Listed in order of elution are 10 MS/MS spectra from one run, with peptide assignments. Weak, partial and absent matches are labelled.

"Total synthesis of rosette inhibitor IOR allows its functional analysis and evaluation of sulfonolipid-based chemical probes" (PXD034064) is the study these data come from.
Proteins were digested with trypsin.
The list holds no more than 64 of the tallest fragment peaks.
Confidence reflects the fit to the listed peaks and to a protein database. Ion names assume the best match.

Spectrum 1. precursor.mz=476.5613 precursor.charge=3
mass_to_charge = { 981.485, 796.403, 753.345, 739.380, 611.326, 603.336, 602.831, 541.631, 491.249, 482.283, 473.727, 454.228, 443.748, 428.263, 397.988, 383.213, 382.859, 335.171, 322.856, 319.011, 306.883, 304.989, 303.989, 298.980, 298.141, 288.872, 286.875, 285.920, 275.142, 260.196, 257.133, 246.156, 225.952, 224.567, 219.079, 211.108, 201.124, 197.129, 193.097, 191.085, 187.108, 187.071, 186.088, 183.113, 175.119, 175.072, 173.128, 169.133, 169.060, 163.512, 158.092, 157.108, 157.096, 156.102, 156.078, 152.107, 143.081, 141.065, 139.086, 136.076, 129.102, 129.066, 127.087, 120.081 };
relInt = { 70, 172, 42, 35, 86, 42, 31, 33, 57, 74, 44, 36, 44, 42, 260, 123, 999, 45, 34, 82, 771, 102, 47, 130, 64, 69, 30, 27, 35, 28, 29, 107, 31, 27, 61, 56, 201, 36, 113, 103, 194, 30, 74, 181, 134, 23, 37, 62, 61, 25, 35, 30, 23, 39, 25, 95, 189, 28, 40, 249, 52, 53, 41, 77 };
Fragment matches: 201.124 -> a2; 796.403 -> y7; 175.119 -> y1; 383.213 -> y3; 246.156 -> y2; 611.326 -> y5; 482.283 -> y4; 981.485 -> y9; 298.141 -> b3-H2O; 491.249 -> y9++; 211.108 -> b2-H2O; 454.228 -> y8-NH3++; 739.380 -> y6; 158.092 -> y1-NH3; 157.108 -> y1-H2O
First choice: EVSMGQGQEVHAR (confident)

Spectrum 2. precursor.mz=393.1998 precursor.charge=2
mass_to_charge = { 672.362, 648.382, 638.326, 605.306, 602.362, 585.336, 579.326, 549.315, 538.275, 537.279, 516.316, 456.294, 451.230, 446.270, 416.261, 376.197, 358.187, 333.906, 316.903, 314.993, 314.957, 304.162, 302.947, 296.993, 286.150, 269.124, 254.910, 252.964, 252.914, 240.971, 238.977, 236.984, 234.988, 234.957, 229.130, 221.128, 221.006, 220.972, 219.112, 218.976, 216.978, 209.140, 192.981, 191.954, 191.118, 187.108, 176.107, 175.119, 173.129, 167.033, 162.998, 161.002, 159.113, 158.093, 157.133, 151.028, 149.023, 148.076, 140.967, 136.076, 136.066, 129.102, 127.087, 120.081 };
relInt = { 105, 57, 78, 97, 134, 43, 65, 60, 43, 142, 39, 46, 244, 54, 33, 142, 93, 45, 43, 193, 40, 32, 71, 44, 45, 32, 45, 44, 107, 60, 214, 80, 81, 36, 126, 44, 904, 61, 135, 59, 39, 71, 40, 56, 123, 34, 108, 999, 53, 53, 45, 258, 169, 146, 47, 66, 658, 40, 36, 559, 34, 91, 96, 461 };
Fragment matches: -
First choice: not identified

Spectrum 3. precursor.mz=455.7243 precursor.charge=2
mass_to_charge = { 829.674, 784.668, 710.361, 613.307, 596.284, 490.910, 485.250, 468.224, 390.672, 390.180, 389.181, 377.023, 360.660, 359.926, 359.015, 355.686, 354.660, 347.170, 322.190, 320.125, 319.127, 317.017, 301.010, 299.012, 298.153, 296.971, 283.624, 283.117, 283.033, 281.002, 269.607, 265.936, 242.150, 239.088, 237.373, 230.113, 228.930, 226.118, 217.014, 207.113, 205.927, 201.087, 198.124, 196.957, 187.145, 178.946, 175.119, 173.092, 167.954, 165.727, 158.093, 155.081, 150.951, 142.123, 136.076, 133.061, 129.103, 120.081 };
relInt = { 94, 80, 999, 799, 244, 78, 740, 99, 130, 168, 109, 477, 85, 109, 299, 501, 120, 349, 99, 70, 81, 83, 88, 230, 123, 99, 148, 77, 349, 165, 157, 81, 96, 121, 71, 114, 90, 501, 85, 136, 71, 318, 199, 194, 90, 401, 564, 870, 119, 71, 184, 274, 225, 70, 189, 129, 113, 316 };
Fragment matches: 710.361 -> y5; 173.092 -> a2; 613.307 -> y4; 485.250 -> y3; 175.119 -> y1; 355.686 -> y5++; 226.118 -> internal PQ; 347.170 -> y5-NH3++; 201.087 -> b2; 120.081 -> F immonium; 596.284 -> y4-NH3; 198.124 -> internal PQ-CO; 136.076 -> Y immonium; 158.093 -> y1-NH3; 389.181 -> internal PQY; 468.224 -> y3-NH3; 322.190 -> y2
First choice: AEPQYFR (probable)

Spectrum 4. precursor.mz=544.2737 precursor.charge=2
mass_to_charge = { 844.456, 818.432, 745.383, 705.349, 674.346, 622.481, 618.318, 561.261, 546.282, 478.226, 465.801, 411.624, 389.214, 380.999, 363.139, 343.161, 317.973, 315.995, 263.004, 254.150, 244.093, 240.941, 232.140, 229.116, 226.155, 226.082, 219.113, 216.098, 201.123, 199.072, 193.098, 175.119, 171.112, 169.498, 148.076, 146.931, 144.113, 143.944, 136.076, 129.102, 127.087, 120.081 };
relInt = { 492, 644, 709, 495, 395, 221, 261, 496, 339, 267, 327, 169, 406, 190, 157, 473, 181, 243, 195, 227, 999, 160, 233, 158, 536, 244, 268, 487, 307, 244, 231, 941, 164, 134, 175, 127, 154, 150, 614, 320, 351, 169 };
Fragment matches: 244.093 -> b2; 175.119 -> y1; 745.383 -> y7; 561.261 -> y5; 844.456 -> y8; 216.098 -> a2; 343.161 -> b3; 389.214 -> y3; 674.346 -> y6; 201.123 -> internal EV-CO; 226.082 -> b2-H2O; 171.112 -> internal VA; 229.116 -> internal EV
First choice: NEVAIGDVDR (probable)

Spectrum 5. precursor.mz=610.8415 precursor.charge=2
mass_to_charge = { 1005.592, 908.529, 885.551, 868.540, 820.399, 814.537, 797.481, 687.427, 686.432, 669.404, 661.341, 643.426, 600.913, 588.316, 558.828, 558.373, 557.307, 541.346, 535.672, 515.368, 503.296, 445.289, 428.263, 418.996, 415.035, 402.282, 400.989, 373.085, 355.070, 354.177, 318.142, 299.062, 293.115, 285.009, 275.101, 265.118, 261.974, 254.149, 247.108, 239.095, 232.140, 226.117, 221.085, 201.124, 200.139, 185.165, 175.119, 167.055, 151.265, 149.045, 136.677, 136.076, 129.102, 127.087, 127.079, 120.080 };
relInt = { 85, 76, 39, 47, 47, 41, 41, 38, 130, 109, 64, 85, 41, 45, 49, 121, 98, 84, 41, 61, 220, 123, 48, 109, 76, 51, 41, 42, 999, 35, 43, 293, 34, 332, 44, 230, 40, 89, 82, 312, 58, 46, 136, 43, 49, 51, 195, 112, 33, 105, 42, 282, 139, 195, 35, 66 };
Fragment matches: -
First choice: unassigned

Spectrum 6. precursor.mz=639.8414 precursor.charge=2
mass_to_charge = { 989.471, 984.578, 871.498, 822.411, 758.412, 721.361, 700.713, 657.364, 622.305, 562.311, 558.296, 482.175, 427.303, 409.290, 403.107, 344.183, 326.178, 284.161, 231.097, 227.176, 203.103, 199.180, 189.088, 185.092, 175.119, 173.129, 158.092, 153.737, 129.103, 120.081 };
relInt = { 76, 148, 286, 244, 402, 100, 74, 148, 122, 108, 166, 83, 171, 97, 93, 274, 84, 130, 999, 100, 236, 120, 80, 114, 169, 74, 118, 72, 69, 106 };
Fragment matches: 231.097 -> b2; 758.412 -> y7-CH4SO; 871.498 -> y8-CH4SO; 344.183 -> b3; 822.411 -> y7; 203.103 -> a2; 175.119 -> y1; 558.296 -> y5-CH4SO; 984.578 -> y9-CH4SO; 657.364 -> y6-CH4SO; 622.305 -> y5; 199.180 -> internal LL-CO; 158.092 -> y1-NH3; 227.176 -> internal LL; 721.361 -> y6
First choice: TELLTVAQTM[+15.9949]R (probable)

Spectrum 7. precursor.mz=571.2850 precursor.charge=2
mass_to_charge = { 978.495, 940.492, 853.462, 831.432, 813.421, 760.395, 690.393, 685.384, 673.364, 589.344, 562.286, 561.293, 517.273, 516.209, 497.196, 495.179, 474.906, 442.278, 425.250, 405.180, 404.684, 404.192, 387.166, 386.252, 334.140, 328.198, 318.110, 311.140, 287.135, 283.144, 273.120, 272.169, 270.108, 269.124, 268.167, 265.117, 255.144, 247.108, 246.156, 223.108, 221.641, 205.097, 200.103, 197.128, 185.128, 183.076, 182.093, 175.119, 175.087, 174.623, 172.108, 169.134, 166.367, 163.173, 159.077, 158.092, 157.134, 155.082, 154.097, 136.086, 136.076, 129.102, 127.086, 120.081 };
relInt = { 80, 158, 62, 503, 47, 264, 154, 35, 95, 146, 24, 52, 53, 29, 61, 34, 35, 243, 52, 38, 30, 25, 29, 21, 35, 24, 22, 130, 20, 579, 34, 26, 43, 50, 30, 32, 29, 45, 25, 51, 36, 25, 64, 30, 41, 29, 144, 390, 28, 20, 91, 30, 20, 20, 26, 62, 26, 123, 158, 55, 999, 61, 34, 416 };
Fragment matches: 136.076 -> Y immonium; 283.144 -> a2; 831.432 -> y8; 120.081 -> F immonium; 175.119 -> y1; 760.395 -> y7; 311.140 -> b2; 673.364 -> y6; 978.495 -> y9; 158.092 -> y1-NH3; 517.273 -> y4; 813.421 -> y8-H2O; 273.120 -> y2-NH3; 159.077 -> internal AS
First choice: YFASGVNLDR (probable)
Likely interfering peptide: QASYTFPVAR, charge 2, m/z 570.30; its peaks: 200.103 -> b2; 246.156 -> y2; 287.135 -> b3; 442.278 -> y4; 589.344 -> y5; 690.393 -> y6; 853.462 -> y7; 940.492 -> y8

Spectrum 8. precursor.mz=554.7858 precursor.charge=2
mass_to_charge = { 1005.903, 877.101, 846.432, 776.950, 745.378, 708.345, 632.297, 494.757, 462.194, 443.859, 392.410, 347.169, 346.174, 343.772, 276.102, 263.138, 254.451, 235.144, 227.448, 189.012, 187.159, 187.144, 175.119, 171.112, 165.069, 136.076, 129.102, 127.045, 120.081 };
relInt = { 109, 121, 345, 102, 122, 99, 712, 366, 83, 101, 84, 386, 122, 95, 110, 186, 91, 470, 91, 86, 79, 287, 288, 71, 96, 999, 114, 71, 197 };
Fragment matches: 136.076 -> Y immonium; 632.297 -> y6; 235.144 -> a2; 347.169 -> y3; 846.432 -> y8; 175.119 -> y1; 263.138 -> b2; 346.174 -> b3-H2O; 745.378 -> y7; 462.194 -> y4; 171.112 -> internal IG
First choice: VYTIGLDGDR (confident)

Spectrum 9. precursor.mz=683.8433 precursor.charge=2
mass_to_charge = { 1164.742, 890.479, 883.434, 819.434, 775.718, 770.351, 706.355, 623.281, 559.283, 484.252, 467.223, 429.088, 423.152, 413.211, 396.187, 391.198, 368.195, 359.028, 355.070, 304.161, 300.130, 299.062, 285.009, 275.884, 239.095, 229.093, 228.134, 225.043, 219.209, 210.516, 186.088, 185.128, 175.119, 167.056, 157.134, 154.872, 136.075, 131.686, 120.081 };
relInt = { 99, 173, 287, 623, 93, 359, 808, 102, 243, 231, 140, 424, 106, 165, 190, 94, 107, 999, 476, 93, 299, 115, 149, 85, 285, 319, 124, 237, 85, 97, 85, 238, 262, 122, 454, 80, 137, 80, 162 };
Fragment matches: 706.355 -> y6-CH4SO; 819.434 -> y7-CH4SO; 157.134 -> a2; 770.351 -> y6; 300.130 -> internal NNA; 883.434 -> y7; 175.119 -> y1; 559.283 -> y5-CH4SO; 185.128 -> b2; 484.252 -> b5; 396.187 -> b4-NH3; 413.211 -> b4; 120.081 -> F immonium; 467.223 -> b5-NH3; 623.281 -> y5; 304.161 -> y2
First choice: ALNNAIFATM[+15.9949]ER (confident)

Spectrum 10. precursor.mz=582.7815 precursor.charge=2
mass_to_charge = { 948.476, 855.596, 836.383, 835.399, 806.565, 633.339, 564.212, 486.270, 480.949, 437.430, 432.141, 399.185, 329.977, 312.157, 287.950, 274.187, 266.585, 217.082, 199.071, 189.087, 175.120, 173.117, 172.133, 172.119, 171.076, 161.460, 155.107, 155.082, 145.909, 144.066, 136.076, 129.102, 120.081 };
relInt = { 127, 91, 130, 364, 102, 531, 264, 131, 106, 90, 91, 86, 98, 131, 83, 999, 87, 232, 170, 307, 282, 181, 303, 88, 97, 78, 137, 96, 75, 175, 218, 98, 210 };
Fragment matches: 274.187 -> y2; 633.339 -> y5; 835.399 -> y7; 189.087 -> a2; 175.120 -> y1; 217.082 -> b2; 120.081 -> F immonium; 199.071 -> b2-H2O; 486.270 -> y4; 312.157 -> b3-H2O; 948.476 -> y8; 399.185 -> b4-H2O
First choice: DTLSDFPDVR (probable)